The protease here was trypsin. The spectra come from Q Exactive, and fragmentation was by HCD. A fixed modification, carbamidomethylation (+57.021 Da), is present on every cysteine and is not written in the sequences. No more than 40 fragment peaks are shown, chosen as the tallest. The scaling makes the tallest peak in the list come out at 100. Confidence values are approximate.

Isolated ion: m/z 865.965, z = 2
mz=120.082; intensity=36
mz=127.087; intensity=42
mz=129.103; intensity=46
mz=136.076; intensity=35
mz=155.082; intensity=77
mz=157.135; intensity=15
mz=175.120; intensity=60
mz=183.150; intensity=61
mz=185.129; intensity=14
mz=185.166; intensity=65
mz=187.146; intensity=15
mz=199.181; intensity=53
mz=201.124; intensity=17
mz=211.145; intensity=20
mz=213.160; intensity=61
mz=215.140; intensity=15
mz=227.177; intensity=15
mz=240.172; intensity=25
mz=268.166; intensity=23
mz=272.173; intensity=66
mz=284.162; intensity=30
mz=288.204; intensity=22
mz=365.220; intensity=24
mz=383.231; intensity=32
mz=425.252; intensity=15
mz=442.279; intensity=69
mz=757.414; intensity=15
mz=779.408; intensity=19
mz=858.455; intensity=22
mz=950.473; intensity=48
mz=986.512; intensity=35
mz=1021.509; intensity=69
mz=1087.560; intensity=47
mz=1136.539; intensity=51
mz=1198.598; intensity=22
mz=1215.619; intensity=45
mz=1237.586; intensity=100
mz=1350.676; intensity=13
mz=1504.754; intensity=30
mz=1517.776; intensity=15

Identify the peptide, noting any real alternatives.
IIGPITDAGNSFQELR - secure, 99%

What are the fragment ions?
imm(F) 120.082 | y1 175.120 | a2 199.181 | b2 227.177 | int IGP 268.166 | y2 288.204 | y6 779.408 | y8 950.473 | y9 1021.509 | y10 1136.539 | y11 1237.586 | y12 1350.676 | y14 1504.754
Probably mixed in: VISTIQTGATWEPLGR/2 at m/z 864.97, with b2 213.160 | y4 442.279 | y7 858.455 | y9 986.512 | y10 1087.560 | y11 1215.619